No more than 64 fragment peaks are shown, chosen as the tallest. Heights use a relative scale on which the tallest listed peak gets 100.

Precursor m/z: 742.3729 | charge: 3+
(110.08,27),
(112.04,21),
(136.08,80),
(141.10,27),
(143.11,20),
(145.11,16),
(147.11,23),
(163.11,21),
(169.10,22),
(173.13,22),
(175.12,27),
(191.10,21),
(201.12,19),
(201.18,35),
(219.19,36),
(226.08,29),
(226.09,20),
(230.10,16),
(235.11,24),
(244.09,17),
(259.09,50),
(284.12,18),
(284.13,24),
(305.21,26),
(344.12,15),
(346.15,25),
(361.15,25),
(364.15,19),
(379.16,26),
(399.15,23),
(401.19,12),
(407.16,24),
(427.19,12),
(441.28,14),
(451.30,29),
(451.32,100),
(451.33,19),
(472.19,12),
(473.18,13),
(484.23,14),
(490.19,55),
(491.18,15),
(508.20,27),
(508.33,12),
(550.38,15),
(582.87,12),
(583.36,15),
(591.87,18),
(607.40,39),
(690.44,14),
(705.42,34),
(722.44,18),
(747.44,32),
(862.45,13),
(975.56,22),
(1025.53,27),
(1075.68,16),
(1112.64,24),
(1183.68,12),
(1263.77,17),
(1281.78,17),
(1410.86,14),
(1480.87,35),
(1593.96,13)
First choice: [Acetyl]-SNYTVESFMVDSTDGVK[iTRAQ8plex]
Est. probability: 99%
Modified residues: acetylation on the N-terminus and an iTRAQ 8-plex tag on K17
Chemical formula: C89[13C]7H149N22[15N]O35S
Error: +20.5 ppm
Backbone bonds with an ion: 8 of 16
From protein: Xaa-Pro dipeptidyl-peptidase-like domain-containing protein (Ahy_B09g099455, A0A444XTX1)
Position in protein: 2-18
Species: Arachis hypogaea
Measured neutral mass: 2224.097 Da
Peak identities: 451.32 y1, 550.38 y2, 607.40 y3, 722.44 y4, 1025.53 y7, 244.09 b2, 407.16 b3, 508.20 b4, 226.08 b2-H2O, 490.19 b4-H2O, 491.18 b4-NH3, 379.16 a3, 136.08 Y immonium, 305.21 whole tag

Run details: Organism of origin: Arachis hypogaea. Sample details: run type: fraction series; material: shell; extract: high-pH reversed-phase peptide fraction; itraq channels: mixed treatment conditions. Cleavage enzyme: trypsin. MS/MS acquired on TripleTOF 5600.